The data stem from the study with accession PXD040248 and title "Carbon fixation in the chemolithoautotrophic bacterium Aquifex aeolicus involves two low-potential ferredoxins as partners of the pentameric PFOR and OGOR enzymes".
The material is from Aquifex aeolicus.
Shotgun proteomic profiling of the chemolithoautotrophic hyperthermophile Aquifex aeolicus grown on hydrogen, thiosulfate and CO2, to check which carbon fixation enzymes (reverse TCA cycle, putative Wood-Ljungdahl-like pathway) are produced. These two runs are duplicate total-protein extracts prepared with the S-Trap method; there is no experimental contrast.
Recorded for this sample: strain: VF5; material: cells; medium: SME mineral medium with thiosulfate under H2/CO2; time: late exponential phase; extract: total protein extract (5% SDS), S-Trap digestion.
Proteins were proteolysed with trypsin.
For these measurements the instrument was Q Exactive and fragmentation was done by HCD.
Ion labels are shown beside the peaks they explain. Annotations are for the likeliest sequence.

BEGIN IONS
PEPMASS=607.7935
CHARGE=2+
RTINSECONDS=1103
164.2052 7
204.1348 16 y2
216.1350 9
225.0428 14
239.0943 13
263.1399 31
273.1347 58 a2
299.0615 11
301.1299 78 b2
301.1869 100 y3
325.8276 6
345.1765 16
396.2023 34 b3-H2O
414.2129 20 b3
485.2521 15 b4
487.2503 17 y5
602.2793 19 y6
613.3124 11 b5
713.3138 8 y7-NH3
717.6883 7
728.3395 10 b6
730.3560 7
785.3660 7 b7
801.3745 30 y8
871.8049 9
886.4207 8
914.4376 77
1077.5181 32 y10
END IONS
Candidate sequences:
1. HYIAQN[Deamidated]GEPGK (prob. 0.99)
Modifications: deamidation on N6
Chemical formula: C53H79N15O18
Cleavages seen: 9 of 10
From protein: GTPase Obg (obg, O67849)
Species: Aquifex aeolicus
Measured neutral mass: 1213.572 Da
Order not fixed by the main ion series: G10-K11